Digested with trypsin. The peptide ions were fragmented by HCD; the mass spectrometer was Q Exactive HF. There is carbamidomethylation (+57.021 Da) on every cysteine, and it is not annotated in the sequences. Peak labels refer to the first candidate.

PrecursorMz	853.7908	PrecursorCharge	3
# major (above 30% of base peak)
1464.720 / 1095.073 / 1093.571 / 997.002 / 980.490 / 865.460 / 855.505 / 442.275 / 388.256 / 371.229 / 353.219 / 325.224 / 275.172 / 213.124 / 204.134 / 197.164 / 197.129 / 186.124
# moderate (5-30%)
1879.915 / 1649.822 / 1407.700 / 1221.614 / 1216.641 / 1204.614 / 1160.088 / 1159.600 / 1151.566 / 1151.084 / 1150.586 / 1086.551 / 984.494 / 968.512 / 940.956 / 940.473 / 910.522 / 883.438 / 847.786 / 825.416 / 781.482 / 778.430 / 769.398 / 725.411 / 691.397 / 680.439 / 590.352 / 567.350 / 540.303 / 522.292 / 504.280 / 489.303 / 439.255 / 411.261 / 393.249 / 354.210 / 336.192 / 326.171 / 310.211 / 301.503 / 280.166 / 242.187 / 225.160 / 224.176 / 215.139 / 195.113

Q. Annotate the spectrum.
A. y2+ +GK = 204.13 | y3+ +A = 275.17 | y4+ +L = 388.26 | y5+ +T = 489.30 | y6+ +T = 590.35 | y7+ +T = 691.40 | y8+ +S = 778.43 | y9+ +S = 865.46 | y10+ +D = 980.49 | y11+ +L = 1093.57 | y12+ +Q = 1221.61 | y14+ +GE = 1407.70 | y15+ +G = 1464.72 | y17+ +GK = 1649.82 | y17++ = 825.42 | y19+ +TE = 1879.92 | y19++ = 940.47 | y20++ +L = 997.00 | y22++ +PV = 1095.07 | y23++ +E = 1159.60 | b2+ +KI = 242.19 | b3+ +E = 371.23 | b5+ +PV = 567.35 | b6+ +L = 680.44 | b7+ +T = 781.48 | b8+ +E = 910.52 | b21++ = 1086.55 | y2-H2O+ = 186.12 | y12-NH3+ = 1204.61 | y23-H2O++ = 1150.59 | y23-NH3++ = 1151.08 | b2-H2O+ = 224.18 | b2-NH3+ = 225.16 | b3-H2O+ = 353.22 | p-H2O+++ = 847.79 | internal PV = 197.13 | internal LT = 215.14 | internal PVL = 310.21 | internal EPV = 326.17 | internal PVLT = 411.26 | internal IEPV = 439.26 | internal PVLTE = 540.30

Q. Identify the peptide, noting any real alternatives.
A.
- KIEPVLTEGKGGEQLDSSTTTLAGK, probability 0.99

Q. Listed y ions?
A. y2, y3, y4, y5, y6, y7, y8, y9, y10, y11, y12, y14, y15, y17, y19, y20, y22 and y23.